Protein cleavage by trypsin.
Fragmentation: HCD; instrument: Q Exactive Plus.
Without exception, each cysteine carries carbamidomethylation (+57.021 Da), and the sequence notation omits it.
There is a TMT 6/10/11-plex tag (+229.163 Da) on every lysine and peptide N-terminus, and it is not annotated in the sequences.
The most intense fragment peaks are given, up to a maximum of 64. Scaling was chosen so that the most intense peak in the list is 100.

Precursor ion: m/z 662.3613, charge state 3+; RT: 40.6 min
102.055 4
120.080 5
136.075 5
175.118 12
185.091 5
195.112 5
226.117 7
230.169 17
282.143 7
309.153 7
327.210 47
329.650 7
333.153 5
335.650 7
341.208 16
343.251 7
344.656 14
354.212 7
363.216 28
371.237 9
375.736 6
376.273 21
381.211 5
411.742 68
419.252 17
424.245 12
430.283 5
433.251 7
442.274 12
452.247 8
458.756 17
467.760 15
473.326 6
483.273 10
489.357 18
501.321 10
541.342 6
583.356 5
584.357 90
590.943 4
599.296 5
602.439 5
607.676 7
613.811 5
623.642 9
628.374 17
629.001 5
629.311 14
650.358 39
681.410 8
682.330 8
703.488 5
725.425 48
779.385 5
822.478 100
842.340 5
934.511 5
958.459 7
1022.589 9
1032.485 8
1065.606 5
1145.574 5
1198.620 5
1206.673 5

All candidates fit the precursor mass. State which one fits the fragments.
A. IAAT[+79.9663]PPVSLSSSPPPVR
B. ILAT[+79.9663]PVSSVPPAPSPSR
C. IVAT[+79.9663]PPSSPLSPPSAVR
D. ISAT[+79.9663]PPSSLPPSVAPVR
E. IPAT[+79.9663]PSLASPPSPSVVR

Final answer: D, ISAT[+79.9663]PPSSLPPSVAPVR. The b and y ions that match come to 3 for A, 2 for B, 2 for C, 16 for D and 2 for E.

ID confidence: 99%
Interpreted peaks:
* 175.118 = y1
* 185.091 = int. PS
* 195.112 = int. PP
* 230.169 = intact tag
* 282.143 = int. PPS
* 343.251 = b1
* 354.212 = y3-NH3
* 363.216 = y7++
* 371.237 = y3
* 381.211 = int. PPSV
* 411.742 = y8++
* 430.283 = b2
* 442.274 = y4
* 452.247 = int. PPSVA
* 473.326 = a3
* 501.321 = b3
* 541.342 = y5
* 584.357 = b4-H3PO4
* 628.374 = y6
* 681.410 = b5-H3PO4
* 682.330 = b4
* 725.425 = y7
* 779.385 = b5
* 822.478 = y8
* 1022.589 = y10
* 1032.485 = b8-H2O
* 1065.606 = b9-H3PO4
* 1145.574 = b9-H2O
* 1206.673 = y12